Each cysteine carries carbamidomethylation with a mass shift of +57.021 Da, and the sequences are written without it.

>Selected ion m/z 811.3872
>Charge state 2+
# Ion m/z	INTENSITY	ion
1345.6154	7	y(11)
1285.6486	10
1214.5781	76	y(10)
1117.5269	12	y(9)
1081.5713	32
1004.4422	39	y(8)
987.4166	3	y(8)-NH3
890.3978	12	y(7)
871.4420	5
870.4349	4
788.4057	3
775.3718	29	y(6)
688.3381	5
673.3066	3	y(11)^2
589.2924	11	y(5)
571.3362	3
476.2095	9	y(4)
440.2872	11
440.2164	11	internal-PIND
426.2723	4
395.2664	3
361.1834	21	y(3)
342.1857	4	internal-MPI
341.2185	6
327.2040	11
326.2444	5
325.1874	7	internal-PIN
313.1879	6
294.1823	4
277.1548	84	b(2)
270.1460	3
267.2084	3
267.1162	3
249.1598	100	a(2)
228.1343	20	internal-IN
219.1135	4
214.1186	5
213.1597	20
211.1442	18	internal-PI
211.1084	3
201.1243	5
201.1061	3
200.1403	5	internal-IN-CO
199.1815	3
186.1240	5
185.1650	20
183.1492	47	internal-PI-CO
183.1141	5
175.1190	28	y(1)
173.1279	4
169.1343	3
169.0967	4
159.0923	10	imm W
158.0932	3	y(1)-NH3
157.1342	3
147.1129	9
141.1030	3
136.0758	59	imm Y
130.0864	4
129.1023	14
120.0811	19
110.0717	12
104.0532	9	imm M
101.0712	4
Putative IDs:
1. IYMPINDWLDADR, 99%
Modified residues: none | Elemental formula: C73H108N18O22S | Theoretical neutral mass: 1620.7606 Da | Matched intensity: 70% | Backbone bonds with an ion: 10 of 12 | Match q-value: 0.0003 | Neutral mass: 1620.760 Da | Order taken from the database: I1-Y2, A11-D12

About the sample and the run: Enzyme used for proteolysis: trypsin. The instrument used was Q Exactive. The peak lists were processed by MaxQuant, which moves fragments of known charge to their 1+ m/z.